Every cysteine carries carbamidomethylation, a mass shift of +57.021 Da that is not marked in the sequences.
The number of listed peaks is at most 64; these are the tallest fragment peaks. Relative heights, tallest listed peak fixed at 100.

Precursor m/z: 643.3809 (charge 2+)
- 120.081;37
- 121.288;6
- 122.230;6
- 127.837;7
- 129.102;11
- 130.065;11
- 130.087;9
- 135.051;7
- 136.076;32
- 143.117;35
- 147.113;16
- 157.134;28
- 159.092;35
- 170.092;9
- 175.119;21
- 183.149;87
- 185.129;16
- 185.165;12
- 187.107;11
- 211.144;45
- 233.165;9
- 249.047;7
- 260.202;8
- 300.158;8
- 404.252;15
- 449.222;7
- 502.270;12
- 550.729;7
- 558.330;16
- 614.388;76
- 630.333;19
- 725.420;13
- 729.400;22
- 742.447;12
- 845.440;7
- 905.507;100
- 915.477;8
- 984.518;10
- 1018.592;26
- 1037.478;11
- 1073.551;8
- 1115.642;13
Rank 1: GIPIYQPLSGLK, probability 0.99
Modified residues: none; Chemical formula: C61H100N14O16; Matched intensity: 61%; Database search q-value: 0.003; Taxon: Olea europaea; Observed mass: 1284.747 Da
Peak annotations: 147.113 -> y(1), 260.202 -> y(2), 404.252 -> y(4), 614.388 -> y(6), 742.447 -> y(7), 905.507 -> y(8), 1018.592 -> y(9), 1115.642 -> y(10), 558.330 -> y(10)++, 129.102 -> y(1)-H2O, 130.087 -> y(1)-NH3, 725.420 -> y(7)-NH3, 143.117 -> a(2), 183.149 -> internal-IP-CO, 211.144 -> internal-IP, 502.270 -> internal-PIYQ, 136.076 -> imm. Y

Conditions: Taxonomy: Olea europaea subsp. europaea. Sample details: strain: cultivar Galega vulgar, embryogenic line; material: conditioned culture medium (secretome). The protein sample was treated with trypsin for digestion. Recorded on Orbitrap Exploris 240.